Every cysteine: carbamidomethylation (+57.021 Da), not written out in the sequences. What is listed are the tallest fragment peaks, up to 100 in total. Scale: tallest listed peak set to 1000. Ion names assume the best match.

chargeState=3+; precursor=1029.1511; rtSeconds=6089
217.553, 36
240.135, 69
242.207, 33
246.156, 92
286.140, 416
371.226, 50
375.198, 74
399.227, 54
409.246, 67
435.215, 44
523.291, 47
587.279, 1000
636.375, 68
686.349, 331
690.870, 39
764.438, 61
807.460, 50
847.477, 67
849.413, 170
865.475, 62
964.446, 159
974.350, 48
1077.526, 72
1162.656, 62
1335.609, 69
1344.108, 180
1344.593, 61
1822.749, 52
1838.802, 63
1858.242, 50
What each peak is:
246.156	y2
375.198	y3
587.279	y5
686.349	y6
849.413	y7
964.446	y8
1077.526	y9
1822.749	y15
1344.108	y23^2
286.140	b3
399.227	b4
807.460	b8
1162.656	b11
1335.609	y23-NH3^2
409.246	int. IPPT
523.291	int. PPTIN
636.375	int. PPTINI
Top hit: EGVIPPTINIQTPDEECDLDYVPDEAR
Assignment confidence: good, 90%
PTMs: only the fixed ones | Chemical formula: C132H205N33O50S | From protein: 3-oxoacyl-[acyl-carrier-protein] synthase 2 (fabF, O34340) | Species: Bacillus subtilis | Precursor neutral mass: 3084.431 Da

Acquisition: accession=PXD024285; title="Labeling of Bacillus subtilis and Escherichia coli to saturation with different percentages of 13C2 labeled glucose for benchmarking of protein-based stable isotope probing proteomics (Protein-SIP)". Organisms in this study: Escherichia coli and Bacillus subtilis subsp. subtilis 6051-HGW. Experimental condition: strain: ATCC 6051; material: cells; medium: Bacillus minimal medium with glucose; treatment: glucose-2-13C labeling; dose: 0% 13C2 glucose (natural abundance). Digestion was done with trypsin. Acquisition: HCD on Q Exactive Plus.